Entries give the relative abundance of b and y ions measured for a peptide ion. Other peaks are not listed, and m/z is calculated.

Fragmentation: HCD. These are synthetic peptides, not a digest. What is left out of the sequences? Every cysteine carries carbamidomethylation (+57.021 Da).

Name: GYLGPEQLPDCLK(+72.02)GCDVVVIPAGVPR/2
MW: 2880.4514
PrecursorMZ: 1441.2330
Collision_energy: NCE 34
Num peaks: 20
175.119 3 y1
221.092 2 b2
272.172 15 y2
334.176 3 b3
371.240 1 y3
391.198 2 b4
428.262 5 y4
488.250 1 b5
499.299 2 y5
596.352 100 y6
617.293 2 b6
709.436 23 y7
745.352 5 b7
808.504 12 y8
858.436 7 b8
907.572 9 y9
1006.641 12 y10
1121.668 3 y11
1338.720 3 y13
1926.978 4 y17

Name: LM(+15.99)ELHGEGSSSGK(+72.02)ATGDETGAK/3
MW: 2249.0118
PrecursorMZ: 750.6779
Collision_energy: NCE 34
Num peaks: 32
147.113 6 y1
218.150 4 y2
261.127 5 b2
275.171 17 y3
376.219 22 y4
389.682 3 y8(2+)
390.169 5 b3
442.203 2 b8(2+)
485.719 2 b9(2+)
503.253 3 b4
505.262 22 y5
525.259 3 y10(2+)
620.289 10 y6
640.312 12 b5
677.310 59 y7
697.334 4 b6
701.319 3 b13(2+)
736.838 1 b14(2+)
778.358 91 y8
826.376 9 b7
849.395 100 y9
874.390 2 y18(2+)
883.398 6 b8
970.430 8 b9
1049.511 8 y10
1057.462 5 b10
1106.532 12 y11
1144.494 3 b11
1193.564 5 y12
1201.515 16 b12
1280.596 2 y13
1401.631 5 b13

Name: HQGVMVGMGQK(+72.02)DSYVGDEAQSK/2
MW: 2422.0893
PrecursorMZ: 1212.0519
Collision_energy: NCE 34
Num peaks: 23
147.113 6 y1
234.145 37 y2
266.125 100 b2
323.146 24 b3
362.203 20 y3
422.215 54 b4
433.241 41 y4
553.255 36 b5
562.283 33 y5
652.324 39 b6
677.310 14 y6
709.345 12 b7
734.332 71 y7
833.400 27 y8
840.385 17 b8
996.463 10 y9
1025.466 17 b10
1083.495 32 y10
1198.522 15 y11
1225.582 7 b11
1340.609 15 b12
1689.772 12 b15
1771.780 16 y16

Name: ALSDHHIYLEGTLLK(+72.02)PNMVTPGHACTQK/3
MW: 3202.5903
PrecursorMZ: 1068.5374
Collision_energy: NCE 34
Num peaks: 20
147.113 14 y1
185.128 12 b2
469.230 31 b8(2+)
525.772 30 b9(2+)
590.293 32 b10(2+)
618.804 40 b11(2+)
661.305 72 b6
669.328 71 b12(2+)
725.870 20 b13(2+)
774.389 100 b7
801.367 23 y7
882.470 15 b15(2+)
937.453 79 b8
1050.537 63 b9
1179.579 35 b10
1236.601 22 b11
1337.648 36 b12
1450.733 40 b13
1563.817 82 b14
1763.933 24 b15

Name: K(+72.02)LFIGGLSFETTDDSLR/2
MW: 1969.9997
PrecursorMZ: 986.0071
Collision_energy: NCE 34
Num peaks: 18
175.119 29 y1
288.203 6 y2
314.207 78 b2
375.235 52 y3
461.276 100 b3
490.262 39 y4
605.289 5 y5
699.331 3 y13(2+)
706.337 7 y6
807.384 17 y7
936.427 12 y8
1083.495 11 y9
1170.527 33 y10
1283.611 6 y11
1340.633 15 y12
1397.654 49 y13
1510.738 11 y14
1657.807 8 y15

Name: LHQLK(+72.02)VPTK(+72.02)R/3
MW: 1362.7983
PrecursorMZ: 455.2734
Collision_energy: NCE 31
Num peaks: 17
175.119 15 y1
251.150 10 b2
287.171 22 y4(2+)
336.706 1 y5(2+)
346.708 11 b5(2+)
375.235 4 y2
379.209 16 b3
396.242 3 b6(2+)
476.283 12 y3
492.293 14 b4
493.306 5 y7(2+)
495.293 1 b8(2+)
573.336 100 y4
672.404 8 y5
692.409 19 b5
791.477 6 b6
872.520 1 y6

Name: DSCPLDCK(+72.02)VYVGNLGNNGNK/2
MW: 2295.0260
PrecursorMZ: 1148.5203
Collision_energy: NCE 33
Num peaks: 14
147.113 4 y1
203.066 2 b2
261.156 6 y2
318.177 11 y3
432.220 17 y4
546.263 14 y5
603.284 48 y6
716.369 25 y7
830.411 15 y8
887.433 100 y9
986.501 41 y10
1149.565 86 y11
1248.633 31 y12
1448.749 11 y13

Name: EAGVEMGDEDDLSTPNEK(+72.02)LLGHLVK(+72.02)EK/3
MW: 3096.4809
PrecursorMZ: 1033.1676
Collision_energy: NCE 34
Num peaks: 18
147.113 35 y1
201.087 27 b2
258.108 100 b3
276.155 16 y2
357.177 39 b4
476.271 73 y3
486.219 16 b5
575.340 45 y4
688.424 27 y5
824.967 67 y13(2+)
825.483 98 y6
875.491 27 y14(2+)
882.504 86 y7
919.007 13 y15(2+)
995.588 47 y8
1108.672 43 y9
1241.121 14 y21(2+)
1648.927 89 y13

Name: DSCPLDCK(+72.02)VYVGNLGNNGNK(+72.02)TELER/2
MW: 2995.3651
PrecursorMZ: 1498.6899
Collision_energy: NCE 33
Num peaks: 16
175.119 32 y1
304.162 9 y2
417.246 21 y3
546.288 11 y4
647.336 23 y5
961.495 11 y7
1018.516 22 y8
1132.559 20 y9
1246.602 12 y10
1303.624 47 y11
1416.708 31 y12
1530.751 14 y13
1587.772 100 y14
1686.841 45 y15
1849.904 50 y16
1948.972 20 y17

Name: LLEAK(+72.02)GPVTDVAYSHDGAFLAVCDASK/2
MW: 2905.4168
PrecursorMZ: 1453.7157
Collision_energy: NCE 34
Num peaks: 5
227.175 100 b2
234.145 41 y2
356.218 65 b3
420.209 47 y4
427.255 39 b4

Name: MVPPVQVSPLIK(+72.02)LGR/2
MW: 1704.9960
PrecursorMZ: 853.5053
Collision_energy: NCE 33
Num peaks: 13
175.119 5 y1
231.116 2 b2
232.140 2 y2
545.341 2 y4
689.924 4 y12(2+)
738.451 100 y13(2+)
868.561 11 y7
955.594 15 y8
1054.662 11 y9
1182.720 8 y10
1281.789 4 y11
1378.842 9 y12
1475.894 2 y13

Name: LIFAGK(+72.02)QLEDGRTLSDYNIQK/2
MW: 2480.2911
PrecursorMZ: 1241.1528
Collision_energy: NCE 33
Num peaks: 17
147.113 14 y1
227.175 100 b2
275.171 39 y2
374.244 37 b3
388.255 39 y3
502.298 20 y4
502.302 20 b5
665.362 36 y5
702.419 27 b6
830.477 16 b7
908.976 19 b16(2+)
990.505 19 y16(2+)
990.507 19 b17(2+)
1054.535 20 y18(2+)
1294.675 65 y11
1651.829 33 y14
1816.944 35 b16